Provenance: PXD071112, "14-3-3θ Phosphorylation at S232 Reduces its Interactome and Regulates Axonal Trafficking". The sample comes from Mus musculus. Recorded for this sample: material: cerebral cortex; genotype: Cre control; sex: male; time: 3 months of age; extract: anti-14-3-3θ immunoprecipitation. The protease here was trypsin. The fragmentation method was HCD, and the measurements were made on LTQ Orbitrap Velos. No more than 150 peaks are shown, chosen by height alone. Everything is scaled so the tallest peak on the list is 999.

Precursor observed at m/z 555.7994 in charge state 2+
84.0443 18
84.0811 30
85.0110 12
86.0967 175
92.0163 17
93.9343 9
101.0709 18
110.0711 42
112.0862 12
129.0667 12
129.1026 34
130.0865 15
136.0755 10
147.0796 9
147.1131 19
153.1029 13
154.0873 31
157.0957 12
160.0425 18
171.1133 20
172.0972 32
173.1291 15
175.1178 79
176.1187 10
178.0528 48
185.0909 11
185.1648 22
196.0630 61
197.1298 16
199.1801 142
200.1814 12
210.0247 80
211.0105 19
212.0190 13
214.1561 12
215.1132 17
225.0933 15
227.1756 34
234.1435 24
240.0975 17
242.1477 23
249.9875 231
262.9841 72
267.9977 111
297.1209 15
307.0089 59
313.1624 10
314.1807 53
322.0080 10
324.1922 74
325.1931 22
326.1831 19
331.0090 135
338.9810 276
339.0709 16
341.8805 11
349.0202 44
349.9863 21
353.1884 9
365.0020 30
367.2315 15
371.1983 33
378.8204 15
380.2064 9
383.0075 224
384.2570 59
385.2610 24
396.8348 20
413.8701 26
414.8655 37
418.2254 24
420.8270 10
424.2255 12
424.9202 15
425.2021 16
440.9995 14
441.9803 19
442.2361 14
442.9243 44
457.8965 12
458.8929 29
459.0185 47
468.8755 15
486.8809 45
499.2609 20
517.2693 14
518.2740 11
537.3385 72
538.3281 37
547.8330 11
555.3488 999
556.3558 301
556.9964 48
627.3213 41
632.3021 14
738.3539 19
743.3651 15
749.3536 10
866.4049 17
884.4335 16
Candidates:
#1 LIEQGAGAHSK, probability 99%
Mods: none
Formula: C47H79N15O16
Calculated mass: 1109.5829 Da
Mass error: +1.2 ppm
Explained intensity: 15%
Cleavages seen: 7 of 10
Source protein: Hamartin (Tsc1, Q9EP53)
Residues: 649-659
Protein's organism: Mus musculus
Observed mass: 1109.584 Da
Fragment assignments:
84.0443	imm E-H2O
84.0811	imm K-NH3
86.0967	imm L/I
101.0709	imm Q
110.0711	imm H
129.1026	y1-H2O+
130.0865	y1-NH3+
147.1131	y1+
199.1801	a2+
200.1814	a2+ M+1
227.1756	b2+
234.1435	y2+
353.1884	y3-H2O+
371.1983	y3+
424.2255	y4-H2O+
442.2361	y4+
499.2609	y5+
627.3213	y7+
738.3539	y8-NH3+
866.4049	y9-H2O+
884.4335	y9+